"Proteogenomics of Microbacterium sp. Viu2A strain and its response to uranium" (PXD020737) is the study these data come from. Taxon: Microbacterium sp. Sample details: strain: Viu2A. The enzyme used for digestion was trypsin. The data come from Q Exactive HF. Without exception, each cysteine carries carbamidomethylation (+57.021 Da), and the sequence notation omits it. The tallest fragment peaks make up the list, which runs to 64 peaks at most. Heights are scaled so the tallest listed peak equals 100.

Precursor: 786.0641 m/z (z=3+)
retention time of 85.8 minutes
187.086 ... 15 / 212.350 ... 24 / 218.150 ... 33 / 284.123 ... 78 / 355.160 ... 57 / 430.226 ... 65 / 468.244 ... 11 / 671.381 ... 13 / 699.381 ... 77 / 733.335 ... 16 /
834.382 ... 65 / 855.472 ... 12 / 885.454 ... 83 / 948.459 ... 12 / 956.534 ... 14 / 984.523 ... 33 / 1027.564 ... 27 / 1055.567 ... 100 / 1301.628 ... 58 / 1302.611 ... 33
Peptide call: RGEGVSIWVAPADAITTSDPDAK
Chance of being right: 90%
Other candidates: nothing close
Modified residues: none
Theoretical neutral mass: 2355.1707 Da
Precursor mass error: -0.1 ppm
Intensity explained: 88%
Bonds covered: 8 of 22
Stretches of unproven order: R1-I7, P11-I15, T17-D19, P20-D21, A22-K23
Fragment assignments:
ion	m/z
b10	1055.567
b8	885.454
internal-PAD	284.123
b7	699.381
y8	834.382
y4	430.226
y13	1301.628
internal-APAD	355.160
y2	218.150
b9	984.523
a10	1027.564
y7	733.335
a9	956.534
a7	671.381
internal-PADAI	468.244